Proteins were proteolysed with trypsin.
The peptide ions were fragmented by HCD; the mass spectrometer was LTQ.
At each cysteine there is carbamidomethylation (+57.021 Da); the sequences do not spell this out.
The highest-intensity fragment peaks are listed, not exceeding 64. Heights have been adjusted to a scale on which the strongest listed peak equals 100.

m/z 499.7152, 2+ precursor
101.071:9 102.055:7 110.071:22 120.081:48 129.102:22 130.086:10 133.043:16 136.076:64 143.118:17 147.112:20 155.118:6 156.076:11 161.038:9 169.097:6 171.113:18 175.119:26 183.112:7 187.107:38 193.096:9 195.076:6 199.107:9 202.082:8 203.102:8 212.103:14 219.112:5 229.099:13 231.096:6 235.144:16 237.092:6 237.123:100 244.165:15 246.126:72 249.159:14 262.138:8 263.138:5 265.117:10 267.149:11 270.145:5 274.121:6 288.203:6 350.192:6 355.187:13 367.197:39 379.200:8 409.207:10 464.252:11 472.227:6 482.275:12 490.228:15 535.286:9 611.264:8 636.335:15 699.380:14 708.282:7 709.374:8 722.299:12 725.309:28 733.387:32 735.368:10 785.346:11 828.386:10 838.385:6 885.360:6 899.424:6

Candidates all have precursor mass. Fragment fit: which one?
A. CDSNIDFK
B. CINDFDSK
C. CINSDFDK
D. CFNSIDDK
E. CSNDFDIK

C
b and y ions matched to peaks: 4 for A, 5 for B, 7 for C, 3 for D and 2 for E.

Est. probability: 0.99
Peak labels: 147.112 (y1+ +K); 262.138 (y2+ +D); 409.207 (y3+ +F); 611.264 (y5+ +SD); 725.309 (y6+ +N); 838.385 (y7+ +I); 274.121 (b2+ +CI); 129.102 (y1-H2O+); 130.086 (y1-NH3+); 708.282 (y6-NH3+); 133.043 (a1+); 246.126 (a2+); 120.081 (F immonium)